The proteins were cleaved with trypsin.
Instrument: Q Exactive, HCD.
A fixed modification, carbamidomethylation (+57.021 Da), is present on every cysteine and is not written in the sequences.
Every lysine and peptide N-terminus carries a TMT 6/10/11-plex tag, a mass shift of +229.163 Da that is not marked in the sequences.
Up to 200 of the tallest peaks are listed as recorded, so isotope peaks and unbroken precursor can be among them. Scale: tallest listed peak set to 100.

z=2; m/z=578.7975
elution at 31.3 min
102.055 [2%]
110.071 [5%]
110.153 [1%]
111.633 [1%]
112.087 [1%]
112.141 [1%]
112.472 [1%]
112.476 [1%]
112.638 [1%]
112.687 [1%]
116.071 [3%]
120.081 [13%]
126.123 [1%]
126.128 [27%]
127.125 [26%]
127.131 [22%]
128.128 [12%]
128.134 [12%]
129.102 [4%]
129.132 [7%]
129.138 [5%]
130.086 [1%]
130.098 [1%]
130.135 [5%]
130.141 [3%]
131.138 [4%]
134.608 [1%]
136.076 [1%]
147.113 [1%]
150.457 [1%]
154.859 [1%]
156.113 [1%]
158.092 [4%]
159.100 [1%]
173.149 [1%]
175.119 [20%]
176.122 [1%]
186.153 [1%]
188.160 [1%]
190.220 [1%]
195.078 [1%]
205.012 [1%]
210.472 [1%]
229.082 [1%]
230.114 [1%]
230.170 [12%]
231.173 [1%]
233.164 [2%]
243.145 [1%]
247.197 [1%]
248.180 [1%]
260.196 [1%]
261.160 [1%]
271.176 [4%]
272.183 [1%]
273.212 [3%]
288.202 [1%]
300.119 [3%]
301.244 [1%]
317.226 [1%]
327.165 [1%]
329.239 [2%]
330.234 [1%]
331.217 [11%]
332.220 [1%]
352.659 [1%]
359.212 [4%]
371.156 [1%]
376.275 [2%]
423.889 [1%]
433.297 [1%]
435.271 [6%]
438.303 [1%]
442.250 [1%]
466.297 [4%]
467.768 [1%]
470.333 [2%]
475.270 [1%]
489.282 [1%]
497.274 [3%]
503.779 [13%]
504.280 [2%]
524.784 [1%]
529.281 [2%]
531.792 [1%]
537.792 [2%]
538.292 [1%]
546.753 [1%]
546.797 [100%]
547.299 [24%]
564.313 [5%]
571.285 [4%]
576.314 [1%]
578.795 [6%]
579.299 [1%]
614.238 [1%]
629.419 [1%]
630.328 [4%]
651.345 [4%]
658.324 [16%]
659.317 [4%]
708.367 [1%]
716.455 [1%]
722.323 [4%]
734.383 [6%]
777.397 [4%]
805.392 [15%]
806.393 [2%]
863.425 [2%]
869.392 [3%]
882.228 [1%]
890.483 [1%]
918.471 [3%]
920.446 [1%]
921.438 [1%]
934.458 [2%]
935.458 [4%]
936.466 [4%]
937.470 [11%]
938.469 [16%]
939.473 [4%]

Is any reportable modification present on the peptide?
Yes. Modification entry: oxidation on M2.

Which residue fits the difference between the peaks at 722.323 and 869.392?
Subtraction gives 147.069, which matches the residue mass of phenylalanine (F) (147.068).

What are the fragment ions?
175.119 y1 +R, 288.202 y2 +I, 435.271 y3 +F, 564.313 y4 +E, 651.345 y5 +S, 359.212 b1 +E, 722.323 b4 +M(+15.99)SE, 869.392 b5 +F, 158.092 y1-NH3, 271.176 y2-NH3, 734.383 y6-CH4SO, 442.250 b2-CH4SO, 529.281 b3-CH4SO, 658.324 b4-CH4SO, 805.392 b5-CH4SO, 918.471 b6-CH4SO, 331.217 a1, 546.797 prec-CH4SO²⁺, 578.795 prec²⁺, 102.055 immonium E, 112.087 immonium R-NH3, 120.081 immonium F, 230.170 whole tag, 126.123 reporter, 126.128 reporter, 127.125 reporter, 127.131 reporter, 128.128 reporter, 128.134 reporter, 129.132 reporter, 129.138 reporter, 130.135 reporter, 130.141 reporter, 131.138 reporter, 176.122 y1+i, 231.173 whole tag+i, 332.220 a1+i, 547.299 prec-CH4SO²⁺+i, 579.299 prec²⁺+i, 806.393 b5-CH4SO+i

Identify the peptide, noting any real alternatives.
EM(+15.99)SEFIR (confident, 99%)

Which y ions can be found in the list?
y1, y2, y3, y4 and y5.

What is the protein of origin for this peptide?
Pecanex-like protein 1 (Pcnx1, E9PSU6), residues 128 to 134 (not unique: other genes encoding it, 1).

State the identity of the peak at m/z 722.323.
m/z 722.323 is labelled b4, which refers to the first 4 residues (EMSE), charge 1+.

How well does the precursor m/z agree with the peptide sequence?
Since the calculated m/z is 578.7971, the error works out to +0.6 ppm.